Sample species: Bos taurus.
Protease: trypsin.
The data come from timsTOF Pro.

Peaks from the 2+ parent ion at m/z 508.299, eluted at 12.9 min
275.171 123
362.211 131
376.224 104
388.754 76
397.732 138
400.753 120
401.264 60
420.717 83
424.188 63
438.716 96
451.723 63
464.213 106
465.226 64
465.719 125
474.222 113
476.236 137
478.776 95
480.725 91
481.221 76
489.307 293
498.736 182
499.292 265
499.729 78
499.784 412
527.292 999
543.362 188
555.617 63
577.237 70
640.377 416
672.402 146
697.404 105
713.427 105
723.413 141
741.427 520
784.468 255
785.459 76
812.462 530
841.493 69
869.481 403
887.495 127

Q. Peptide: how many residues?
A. It contains 10 residues.

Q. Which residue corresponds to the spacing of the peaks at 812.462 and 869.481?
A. Peak-to-peak difference 57.019; matches glycine (G), residue mass 57.021.

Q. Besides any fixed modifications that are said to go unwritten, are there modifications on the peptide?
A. No modifications to list.

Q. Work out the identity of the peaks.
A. {"275.171": "y3 +AGK", "376.224": "y4 +T", "489.307": "y5 +I", "527.292": "b5", "640.377": "b6 +I", "741.427": "b7 +T", "812.462": "b8 +A", "869.481": "b9 +G", "723.413": "b7-H2O", "362.211": "b7-H2O++", "397.732": "b8-H2O++", "713.427": "a7", "784.468": "a8", "841.493": "a9", "499.292": "precursor-H2O++", "499.784": "precursor-NH3++"}

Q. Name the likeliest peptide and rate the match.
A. RIAADITAGK - 0.99

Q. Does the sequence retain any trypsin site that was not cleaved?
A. 1 skipped, after R1.

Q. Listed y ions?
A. y3, y4 and y5.